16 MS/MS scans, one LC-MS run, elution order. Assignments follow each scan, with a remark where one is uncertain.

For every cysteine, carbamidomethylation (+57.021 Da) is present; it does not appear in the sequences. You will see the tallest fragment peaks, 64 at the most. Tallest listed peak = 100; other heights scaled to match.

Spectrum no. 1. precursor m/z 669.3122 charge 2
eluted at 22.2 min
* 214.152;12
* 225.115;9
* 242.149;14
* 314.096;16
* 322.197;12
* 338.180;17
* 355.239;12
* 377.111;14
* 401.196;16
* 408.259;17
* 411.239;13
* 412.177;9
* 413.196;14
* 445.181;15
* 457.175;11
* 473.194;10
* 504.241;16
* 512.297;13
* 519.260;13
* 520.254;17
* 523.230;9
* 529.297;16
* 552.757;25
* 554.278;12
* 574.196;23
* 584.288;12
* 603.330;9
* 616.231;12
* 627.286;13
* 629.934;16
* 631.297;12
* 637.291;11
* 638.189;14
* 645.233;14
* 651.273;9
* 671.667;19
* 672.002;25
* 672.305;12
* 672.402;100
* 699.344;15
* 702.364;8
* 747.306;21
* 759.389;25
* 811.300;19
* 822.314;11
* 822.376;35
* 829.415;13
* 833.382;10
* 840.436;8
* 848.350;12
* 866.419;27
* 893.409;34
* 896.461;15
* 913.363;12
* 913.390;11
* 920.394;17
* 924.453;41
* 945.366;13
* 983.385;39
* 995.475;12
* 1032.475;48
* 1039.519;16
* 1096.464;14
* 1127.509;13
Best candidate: QIIATCM[+15.9949]NDQK
Certainty: fairly high, 90%
Next best: none
What each peak is: [(504.241, "y4"), (651.273, "y5"), (811.300, "y6"), (983.385, "y8"), (1096.464, "y9"), (242.149, "b2"), (355.239, "b3"), (747.306, "y6-CH4SO"), (848.350, "y7-CH4SO"), (1032.475, "y9-CH4SO"), (408.259, "b4-H2O"), (1127.509, "b10-CH4SO"), (214.152, "a2")]

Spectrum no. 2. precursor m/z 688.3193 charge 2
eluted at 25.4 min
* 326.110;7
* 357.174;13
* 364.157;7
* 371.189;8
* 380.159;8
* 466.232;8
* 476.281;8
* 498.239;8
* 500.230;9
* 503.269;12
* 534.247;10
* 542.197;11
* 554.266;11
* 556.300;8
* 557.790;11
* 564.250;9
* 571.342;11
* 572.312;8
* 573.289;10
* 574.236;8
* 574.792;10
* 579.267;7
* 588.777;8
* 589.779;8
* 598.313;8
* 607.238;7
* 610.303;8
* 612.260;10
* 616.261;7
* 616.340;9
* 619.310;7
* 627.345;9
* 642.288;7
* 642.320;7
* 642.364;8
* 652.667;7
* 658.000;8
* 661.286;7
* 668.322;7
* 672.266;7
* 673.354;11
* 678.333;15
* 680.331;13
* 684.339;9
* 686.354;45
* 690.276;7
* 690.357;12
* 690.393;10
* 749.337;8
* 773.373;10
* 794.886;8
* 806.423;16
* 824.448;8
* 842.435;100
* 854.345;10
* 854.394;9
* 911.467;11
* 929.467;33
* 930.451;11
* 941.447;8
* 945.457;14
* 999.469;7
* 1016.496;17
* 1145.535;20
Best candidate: TEESSPEINVDR
Certainty: fairly high, 90%
Next best: none
What each peak is: [(616.340, "y5"), (842.435, "y7"), (929.467, "y8"), (1016.496, "y9"), (1145.535, "y10"), (999.469, "y9-NH3"), (357.174, "internal-EIN"), (668.322, "internal-PEINVD")]

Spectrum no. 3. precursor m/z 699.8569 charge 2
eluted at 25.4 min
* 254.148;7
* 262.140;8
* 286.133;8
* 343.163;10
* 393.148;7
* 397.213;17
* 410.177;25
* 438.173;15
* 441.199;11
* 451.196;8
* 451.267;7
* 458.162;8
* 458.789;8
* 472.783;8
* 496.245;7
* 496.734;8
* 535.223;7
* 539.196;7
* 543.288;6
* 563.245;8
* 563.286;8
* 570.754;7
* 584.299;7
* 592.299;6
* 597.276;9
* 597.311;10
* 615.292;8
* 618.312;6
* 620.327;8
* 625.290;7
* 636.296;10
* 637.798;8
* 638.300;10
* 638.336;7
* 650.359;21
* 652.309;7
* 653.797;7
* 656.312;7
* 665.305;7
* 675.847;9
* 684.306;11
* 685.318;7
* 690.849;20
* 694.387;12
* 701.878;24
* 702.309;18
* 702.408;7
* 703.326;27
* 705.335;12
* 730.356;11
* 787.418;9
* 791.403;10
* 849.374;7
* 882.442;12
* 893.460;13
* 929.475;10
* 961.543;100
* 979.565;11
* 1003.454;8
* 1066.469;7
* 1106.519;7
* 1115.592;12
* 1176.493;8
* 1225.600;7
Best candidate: GENHPAVGSVYIR
Certainty: fairly high, 90%
Next best: none
What each peak is: [(451.267, "y3"), (694.387, "y6"), (961.543, "y9"), (438.173, "b4"), (535.223, "b5"), (705.335, "b7"), (849.374, "b9"), (410.177, "a4"), (690.849, "parent-H2O 2+")]

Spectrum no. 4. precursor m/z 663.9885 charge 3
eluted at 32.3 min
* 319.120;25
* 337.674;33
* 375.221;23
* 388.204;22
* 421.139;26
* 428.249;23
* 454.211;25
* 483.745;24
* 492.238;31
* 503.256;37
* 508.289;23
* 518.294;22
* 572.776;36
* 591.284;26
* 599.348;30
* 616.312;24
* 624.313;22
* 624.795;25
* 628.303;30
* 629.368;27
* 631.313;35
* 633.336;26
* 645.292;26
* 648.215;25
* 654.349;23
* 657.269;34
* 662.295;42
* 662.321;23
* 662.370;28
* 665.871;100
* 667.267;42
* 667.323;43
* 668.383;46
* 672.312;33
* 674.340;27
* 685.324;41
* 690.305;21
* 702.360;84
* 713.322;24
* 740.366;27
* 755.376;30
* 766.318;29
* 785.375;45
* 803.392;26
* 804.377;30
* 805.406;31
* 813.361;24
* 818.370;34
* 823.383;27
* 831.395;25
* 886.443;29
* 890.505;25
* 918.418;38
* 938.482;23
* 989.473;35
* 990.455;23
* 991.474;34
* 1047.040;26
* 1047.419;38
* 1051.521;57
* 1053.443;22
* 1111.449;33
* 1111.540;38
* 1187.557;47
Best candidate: ALQEM[+15.9949]TIPTASEAQEQAR
Certainty: fairly high, 90%
Next best: none
What each peak is: [(503.256, "y4"), (631.313, "y5"), (702.360, "y6"), (831.395, "y7"), (918.418, "y8"), (989.473, "y9"), (1187.557, "y11"), (690.305, "b6"), (803.392, "b7"), (685.324, "y6-NH3"), (672.312, "b6-H2O"), (785.375, "b7-H2O")]

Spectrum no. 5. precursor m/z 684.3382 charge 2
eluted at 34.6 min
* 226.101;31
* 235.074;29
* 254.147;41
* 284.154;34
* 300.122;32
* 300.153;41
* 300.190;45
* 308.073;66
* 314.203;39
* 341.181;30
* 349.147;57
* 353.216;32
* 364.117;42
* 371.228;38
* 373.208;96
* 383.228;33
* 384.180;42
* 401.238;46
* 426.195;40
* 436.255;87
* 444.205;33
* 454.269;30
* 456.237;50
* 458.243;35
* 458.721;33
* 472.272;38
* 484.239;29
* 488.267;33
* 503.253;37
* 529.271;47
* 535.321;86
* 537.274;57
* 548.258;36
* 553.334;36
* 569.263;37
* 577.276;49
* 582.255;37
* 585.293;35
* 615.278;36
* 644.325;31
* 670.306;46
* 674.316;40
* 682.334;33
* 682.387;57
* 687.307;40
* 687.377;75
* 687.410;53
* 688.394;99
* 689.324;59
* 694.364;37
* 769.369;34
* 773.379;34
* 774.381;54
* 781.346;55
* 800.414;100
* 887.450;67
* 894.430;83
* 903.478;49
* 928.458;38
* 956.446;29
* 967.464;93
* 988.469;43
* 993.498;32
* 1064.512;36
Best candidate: TLWGHVSNYYK
Certainty: fairly high, 90%
Next best: none
What each peak is: [(674.316, "y5"), (773.379, "y6"), (967.464, "y8"), (484.239, "y8 2+"), (577.276, "y9 2+"), (458.243, "b4"), (694.364, "b6")]

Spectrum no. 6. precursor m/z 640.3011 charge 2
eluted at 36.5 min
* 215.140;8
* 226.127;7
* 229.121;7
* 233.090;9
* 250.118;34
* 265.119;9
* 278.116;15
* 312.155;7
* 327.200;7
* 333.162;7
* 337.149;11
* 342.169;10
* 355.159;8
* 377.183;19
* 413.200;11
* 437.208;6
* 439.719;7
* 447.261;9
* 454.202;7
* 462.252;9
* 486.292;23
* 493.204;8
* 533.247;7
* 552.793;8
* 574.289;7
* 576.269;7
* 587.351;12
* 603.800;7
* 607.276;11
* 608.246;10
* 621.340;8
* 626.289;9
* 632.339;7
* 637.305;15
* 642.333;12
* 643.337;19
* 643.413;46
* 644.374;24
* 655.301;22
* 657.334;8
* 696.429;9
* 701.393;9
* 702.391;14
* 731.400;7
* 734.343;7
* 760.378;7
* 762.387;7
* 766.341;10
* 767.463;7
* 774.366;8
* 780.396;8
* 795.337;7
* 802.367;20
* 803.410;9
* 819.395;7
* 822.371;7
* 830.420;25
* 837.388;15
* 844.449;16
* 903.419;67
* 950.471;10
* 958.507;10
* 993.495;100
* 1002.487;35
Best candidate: NYVTFTYSER
Certainty: fairly high, 90%
Next best: none
What each peak is: [(655.301, "y5"), (802.367, "y6"), (903.419, "y7"), (1002.487, "y8"), (278.116, "b2"), (377.183, "b3"), (637.305, "y5-H2O"), (607.276, "b5-H2O"), (250.118, "a2")]

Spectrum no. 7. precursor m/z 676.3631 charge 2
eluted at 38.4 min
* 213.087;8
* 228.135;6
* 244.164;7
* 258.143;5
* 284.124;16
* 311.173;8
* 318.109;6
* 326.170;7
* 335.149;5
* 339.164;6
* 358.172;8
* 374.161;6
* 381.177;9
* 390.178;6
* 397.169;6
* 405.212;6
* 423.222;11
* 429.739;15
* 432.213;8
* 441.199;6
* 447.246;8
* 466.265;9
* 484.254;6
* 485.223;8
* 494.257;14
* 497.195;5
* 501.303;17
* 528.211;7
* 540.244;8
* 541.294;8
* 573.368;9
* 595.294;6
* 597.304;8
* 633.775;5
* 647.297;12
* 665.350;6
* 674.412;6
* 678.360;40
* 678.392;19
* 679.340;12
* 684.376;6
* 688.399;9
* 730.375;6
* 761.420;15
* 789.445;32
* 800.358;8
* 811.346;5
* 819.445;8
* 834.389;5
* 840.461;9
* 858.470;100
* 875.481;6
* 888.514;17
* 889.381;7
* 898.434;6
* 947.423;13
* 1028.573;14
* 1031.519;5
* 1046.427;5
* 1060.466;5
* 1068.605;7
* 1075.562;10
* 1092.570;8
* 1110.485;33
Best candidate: APDPLPPYPASVK
Certainty: fairly high, 90%
Next best: none
What each peak is: [(501.303, "y5"), (761.420, "y7"), (858.470, "y8"), (429.739, "y8 2+"), (1068.605, "y10"), (284.124, "b3"), (381.177, "b4"), (494.257, "b5"), (840.461, "y8-H2O"), (466.265, "a5"), (258.143, "internal-ASV"), (326.170, "internal-DPL"), (423.222, "internal-PDPL")]
Probably co-isolated: MEGM[+15.9949]VTDLTLAR/2 at m/z 676.83, with b3 318.109, y5 573.368, y6 688.399, y7 789.445, y8 888.514, y10 1092.570

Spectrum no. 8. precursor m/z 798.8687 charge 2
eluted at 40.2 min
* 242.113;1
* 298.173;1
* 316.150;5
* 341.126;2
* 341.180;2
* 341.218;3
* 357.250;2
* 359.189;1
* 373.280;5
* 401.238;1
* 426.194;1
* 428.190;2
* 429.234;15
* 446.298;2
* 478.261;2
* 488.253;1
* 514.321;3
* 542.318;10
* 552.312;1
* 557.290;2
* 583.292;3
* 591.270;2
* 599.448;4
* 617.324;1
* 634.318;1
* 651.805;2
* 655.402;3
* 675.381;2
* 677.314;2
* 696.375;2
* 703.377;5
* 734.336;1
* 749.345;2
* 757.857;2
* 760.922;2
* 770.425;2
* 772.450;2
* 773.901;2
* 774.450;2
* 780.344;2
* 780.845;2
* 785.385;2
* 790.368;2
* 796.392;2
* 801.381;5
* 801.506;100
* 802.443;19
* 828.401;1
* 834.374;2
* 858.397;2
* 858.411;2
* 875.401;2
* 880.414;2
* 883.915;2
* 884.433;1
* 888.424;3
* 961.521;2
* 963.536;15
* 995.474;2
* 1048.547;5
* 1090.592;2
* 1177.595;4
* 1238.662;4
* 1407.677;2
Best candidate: [+42.0106]-M[+15.9949]ETESDDATITVVK
Certainty: fairly high, 90%
Next best: none
What each peak is: [(446.298, "y4"), (961.521, "y9"), (1048.547, "y10"), (1177.595, "y11"), (1407.677, "y13")]

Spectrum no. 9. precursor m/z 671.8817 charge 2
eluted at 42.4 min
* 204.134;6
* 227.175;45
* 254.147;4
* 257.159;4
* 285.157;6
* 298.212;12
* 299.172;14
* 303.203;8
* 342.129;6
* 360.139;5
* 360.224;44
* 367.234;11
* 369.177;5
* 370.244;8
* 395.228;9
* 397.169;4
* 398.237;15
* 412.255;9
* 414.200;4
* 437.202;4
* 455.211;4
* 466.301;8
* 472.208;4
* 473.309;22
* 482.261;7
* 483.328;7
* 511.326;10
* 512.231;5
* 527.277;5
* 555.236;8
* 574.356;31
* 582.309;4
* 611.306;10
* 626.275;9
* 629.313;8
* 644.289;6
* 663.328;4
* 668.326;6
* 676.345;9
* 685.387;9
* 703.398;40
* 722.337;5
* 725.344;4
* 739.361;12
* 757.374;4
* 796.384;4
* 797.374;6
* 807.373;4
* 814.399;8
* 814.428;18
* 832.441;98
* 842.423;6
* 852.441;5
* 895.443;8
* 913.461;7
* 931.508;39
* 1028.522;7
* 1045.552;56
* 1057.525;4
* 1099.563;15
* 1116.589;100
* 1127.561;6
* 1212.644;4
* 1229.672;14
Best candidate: ILANVEETIGVGK
Certainty: high, 99%
Next best: none
What each peak is: [(204.134, "y2"), (303.203, "y3"), (360.224, "y4"), (473.309, "y5"), (574.356, "y6"), (703.398, "y7"), (832.441, "y8"), (931.508, "y9"), (1045.552, "y10"), (1116.589, "y11"), (1229.672, "y12"), (227.175, "b2"), (298.212, "b3"), (412.255, "b4"), (511.326, "b5"), (685.387, "y7-H2O"), (814.428, "y8-H2O"), (1028.522, "y10-NH3"), (1099.563, "y11-NH3"), (1212.644, "y12-NH3"), (395.228, "b4-NH3"), (852.441, "b8-H2O"), (483.328, "a5"), (285.157, "internal-ANV"), (299.172, "internal-LAN"), (342.129, "internal-EET-H2O"), (360.139, "internal-EET"), (398.237, "internal-LANV"), (414.200, "internal-ANVE")]

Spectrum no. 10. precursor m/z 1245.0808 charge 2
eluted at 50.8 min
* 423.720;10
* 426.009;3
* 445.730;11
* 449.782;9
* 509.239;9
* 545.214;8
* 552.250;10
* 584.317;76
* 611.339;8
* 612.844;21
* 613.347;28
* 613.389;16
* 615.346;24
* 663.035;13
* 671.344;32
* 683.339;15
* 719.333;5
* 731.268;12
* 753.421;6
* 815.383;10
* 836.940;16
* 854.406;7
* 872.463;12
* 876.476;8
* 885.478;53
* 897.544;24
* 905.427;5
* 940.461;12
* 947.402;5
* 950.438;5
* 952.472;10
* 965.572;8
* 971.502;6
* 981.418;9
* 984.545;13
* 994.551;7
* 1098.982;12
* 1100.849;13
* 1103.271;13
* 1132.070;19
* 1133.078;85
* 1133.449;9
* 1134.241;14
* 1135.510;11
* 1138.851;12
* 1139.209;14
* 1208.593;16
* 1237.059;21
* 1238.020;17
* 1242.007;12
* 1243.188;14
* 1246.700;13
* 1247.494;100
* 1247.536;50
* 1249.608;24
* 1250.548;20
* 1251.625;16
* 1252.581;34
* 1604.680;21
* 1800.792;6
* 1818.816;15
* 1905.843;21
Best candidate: IEENTAAM[+15.9949]AAADDWVLTSPPAGSR
Certainty: low, 60%
Next best: none of these, low, 40%
What each peak is: [(584.317, "y6"), (671.344, "y7"), (885.478, "y9"), (984.545, "y10"), (947.402, "b9"), (1604.680, "b15"), (1818.816, "b17"), (1905.843, "b18"), (1800.792, "b17-H2O")]

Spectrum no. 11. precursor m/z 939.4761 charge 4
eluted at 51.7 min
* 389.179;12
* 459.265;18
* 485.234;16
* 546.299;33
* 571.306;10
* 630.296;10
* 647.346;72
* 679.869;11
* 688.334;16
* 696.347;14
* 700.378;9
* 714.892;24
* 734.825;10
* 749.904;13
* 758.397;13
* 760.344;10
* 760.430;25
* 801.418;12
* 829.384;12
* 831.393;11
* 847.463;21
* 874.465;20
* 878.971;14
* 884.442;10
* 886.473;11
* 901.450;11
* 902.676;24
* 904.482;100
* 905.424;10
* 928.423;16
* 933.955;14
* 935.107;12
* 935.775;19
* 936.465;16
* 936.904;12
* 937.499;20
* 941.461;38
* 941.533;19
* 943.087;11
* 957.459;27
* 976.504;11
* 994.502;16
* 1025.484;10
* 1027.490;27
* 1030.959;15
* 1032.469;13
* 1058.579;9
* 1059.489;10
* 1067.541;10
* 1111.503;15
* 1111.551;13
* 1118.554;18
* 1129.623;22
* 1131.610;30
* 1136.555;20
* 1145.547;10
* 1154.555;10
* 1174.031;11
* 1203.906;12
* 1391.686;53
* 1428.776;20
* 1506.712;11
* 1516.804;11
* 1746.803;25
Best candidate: KPVILADGTYATQSAASETTFSSPTVVQGSLTSGNLR
Certainty: fairly high, 90%
Next best: none
What each peak is: [(459.265, "y4"), (546.299, "y5"), (647.346, "y6"), (760.430, "y7"), (847.463, "y8"), (904.482, "y9"), (1131.610, "y11"), (1428.776, "y14"), (714.892, "y14 2+"), (976.504, "y19 2+"), (1058.579, "b10"), (1129.623, "b11"), (679.869, "b13 2+"), (1516.804, "b15"), (886.473, "y9-H2O"), (749.904, "b15-H2O 2+"), (994.502, "b20-H2O 2+"), (1111.551, "b22-H2O 2+")]

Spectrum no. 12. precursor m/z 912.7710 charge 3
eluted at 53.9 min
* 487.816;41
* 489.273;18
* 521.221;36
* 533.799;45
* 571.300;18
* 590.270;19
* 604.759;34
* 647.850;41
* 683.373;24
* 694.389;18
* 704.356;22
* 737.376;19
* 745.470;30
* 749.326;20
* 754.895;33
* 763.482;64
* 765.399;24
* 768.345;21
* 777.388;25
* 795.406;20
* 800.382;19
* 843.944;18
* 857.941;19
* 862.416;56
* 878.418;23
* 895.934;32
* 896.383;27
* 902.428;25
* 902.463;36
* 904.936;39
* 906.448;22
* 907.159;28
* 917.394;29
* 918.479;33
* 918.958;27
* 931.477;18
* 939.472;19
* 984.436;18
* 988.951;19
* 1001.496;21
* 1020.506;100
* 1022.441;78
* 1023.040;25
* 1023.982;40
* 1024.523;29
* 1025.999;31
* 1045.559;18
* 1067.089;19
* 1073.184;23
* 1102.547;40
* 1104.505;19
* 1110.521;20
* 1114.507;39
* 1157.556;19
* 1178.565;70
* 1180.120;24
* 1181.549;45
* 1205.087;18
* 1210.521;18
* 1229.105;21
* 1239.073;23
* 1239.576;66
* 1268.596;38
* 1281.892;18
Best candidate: ISDRPTSPVILDAYWGSEDISGDDK
Certainty: fairly high, 90%
Next best: none
What each peak is: [(521.221, "y5"), (749.326, "y7"), (1022.441, "y10"), (604.759, "y11 2+"), (1268.596, "y23 2+"), (533.799, "b10 2+"), (647.850, "b12 2+"), (683.373, "b13 2+"), (857.941, "b15 2+"), (1229.105, "b23-H2O 2+")]

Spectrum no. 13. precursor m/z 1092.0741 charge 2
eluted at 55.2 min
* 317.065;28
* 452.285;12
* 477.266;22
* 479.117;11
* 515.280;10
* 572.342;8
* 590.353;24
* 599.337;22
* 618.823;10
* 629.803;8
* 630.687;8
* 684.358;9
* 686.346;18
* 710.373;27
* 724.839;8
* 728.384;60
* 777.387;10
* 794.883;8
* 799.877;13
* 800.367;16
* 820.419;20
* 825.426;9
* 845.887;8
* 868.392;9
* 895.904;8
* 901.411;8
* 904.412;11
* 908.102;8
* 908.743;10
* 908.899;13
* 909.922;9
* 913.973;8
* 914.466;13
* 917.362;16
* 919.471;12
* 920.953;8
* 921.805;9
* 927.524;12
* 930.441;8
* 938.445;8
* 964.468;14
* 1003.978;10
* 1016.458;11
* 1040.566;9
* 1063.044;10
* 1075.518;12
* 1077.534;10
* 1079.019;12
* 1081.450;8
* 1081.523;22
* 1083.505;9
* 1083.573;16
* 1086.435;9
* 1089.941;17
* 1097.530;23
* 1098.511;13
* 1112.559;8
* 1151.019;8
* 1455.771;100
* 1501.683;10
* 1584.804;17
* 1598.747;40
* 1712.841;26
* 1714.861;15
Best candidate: LAATIEEPPALELASSASGEVK
Certainty: low, 60%
Next best: none of these, low, 40%
What each peak is: [(1077.534, "y11"), (1455.771, "y15"), (1584.804, "y16"), (913.973, "y18 2+"), (599.337, "b6"), (728.384, "b7"), (825.426, "b8"), (452.285, "b5-H2O"), (710.373, "b7-H2O"), (1083.573, "parent-NH3 2+")]

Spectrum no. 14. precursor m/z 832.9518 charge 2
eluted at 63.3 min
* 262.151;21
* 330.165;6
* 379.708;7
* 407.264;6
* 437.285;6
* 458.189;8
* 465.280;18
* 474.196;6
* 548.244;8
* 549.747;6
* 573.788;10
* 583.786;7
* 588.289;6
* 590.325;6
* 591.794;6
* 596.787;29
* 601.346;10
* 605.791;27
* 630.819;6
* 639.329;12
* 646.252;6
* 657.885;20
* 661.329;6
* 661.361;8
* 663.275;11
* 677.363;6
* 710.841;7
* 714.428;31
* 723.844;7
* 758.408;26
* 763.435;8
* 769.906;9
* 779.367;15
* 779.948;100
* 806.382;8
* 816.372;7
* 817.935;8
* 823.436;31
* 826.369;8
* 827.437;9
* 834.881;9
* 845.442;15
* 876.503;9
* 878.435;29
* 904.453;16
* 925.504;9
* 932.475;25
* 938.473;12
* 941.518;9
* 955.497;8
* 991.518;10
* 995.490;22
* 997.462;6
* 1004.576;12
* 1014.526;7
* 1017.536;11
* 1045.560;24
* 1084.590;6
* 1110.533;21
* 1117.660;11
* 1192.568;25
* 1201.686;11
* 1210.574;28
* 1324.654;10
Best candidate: SGFQQIQLDIQFLK
Certainty: fairly high, 90%
Next best: none
What each peak is: [(407.264, "y3"), (763.435, "y6"), (1004.576, "y8"), (1117.660, "y9"), (548.244, "b5"), (661.329, "b6")]

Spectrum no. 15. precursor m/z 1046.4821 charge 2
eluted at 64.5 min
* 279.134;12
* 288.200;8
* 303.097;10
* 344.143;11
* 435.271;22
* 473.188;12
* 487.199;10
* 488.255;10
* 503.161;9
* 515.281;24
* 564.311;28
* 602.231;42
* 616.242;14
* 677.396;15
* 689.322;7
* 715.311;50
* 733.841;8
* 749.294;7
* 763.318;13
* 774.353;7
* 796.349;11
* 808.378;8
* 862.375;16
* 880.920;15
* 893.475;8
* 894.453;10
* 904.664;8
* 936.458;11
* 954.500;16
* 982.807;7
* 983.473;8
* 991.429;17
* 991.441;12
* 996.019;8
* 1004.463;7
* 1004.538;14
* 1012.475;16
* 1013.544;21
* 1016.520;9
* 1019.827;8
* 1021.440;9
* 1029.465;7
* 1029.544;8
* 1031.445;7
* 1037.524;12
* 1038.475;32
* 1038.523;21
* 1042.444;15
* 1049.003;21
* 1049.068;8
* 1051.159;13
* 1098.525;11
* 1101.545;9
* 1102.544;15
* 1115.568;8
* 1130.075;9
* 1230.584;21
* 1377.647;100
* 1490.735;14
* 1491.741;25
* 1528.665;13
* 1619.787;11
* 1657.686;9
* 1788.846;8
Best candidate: VEDEEIFEM[+15.9949]NYIEFIR
Certainty: high, 99%
Next best: none
What each peak is: [(288.200, "y2"), (435.271, "y3"), (564.311, "y4"), (677.396, "y5"), (954.500, "y7"), (1101.545, "y8"), (1230.584, "y9"), (1377.647, "y10"), (689.322, "y10 2+"), (1490.735, "y11"), (1619.787, "y12"), (344.143, "b3"), (473.188, "b4"), (602.231, "b5"), (715.311, "b6"), (862.375, "b7"), (991.429, "b8"), (1528.665, "b12"), (1657.686, "b13"), (487.199, "internal-DEEI"), (503.161, "internal-EDEE"), (1491.741, "y11 iso1")]

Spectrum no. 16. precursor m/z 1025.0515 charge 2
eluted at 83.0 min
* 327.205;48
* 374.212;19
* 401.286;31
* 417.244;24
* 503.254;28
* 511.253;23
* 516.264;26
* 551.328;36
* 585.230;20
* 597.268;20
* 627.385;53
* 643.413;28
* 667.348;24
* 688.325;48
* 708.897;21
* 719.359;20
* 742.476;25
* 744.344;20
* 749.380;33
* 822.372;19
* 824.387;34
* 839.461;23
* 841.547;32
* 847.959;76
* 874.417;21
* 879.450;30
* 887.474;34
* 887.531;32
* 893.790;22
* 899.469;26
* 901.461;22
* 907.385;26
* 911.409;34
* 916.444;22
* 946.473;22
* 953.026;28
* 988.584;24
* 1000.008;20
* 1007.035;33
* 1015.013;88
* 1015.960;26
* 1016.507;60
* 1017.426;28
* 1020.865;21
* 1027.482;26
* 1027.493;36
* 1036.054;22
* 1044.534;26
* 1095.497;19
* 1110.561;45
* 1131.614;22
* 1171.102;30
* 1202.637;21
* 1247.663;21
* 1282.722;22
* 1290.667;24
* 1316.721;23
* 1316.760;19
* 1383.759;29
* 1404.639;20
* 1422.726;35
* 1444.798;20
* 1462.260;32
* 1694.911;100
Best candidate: SGPLPVDTFTFIFPILER
Certainty: fairly high, 90%
Next best: none
What each peak is: [(417.244, "y3"), (627.385, "y5"), (887.531, "y7"), (1282.722, "y10"), (1383.759, "y11"), (1694.911, "y14"), (847.959, "y14 2+"), (953.026, "y16 2+"), (1422.726, "b13"), (749.380, "b8-H2O")]
Probably co-isolated: VSDWNESLQM[+15.9949]VVLELIR/2 at m/z 1024.03, with y3 401.286, y5 643.413, y6 742.476, y7 841.547, y8 988.584, y11 1316.760, b12 1404.639

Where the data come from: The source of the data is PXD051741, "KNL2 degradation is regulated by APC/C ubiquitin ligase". The sample comes from Arabidopsis thaliana. The study asks how the kinetochore protein KNL2 is degraded in Arabidopsis and tests the role of the APC/C ubiquitin ligase. Tagged KNL2 was affinity-purified from Arabidopsis suspension cells, and the co-purified proteins were identified by gel-based LC-MS/MS to find interaction partners, including ubiquitin-pathway proteins. Experimental condition: extract: IgG bead affinity purification, in-gel tryptic digest. The peptides come from proteins digested with trypsin. Mass spectrometer used: maXis.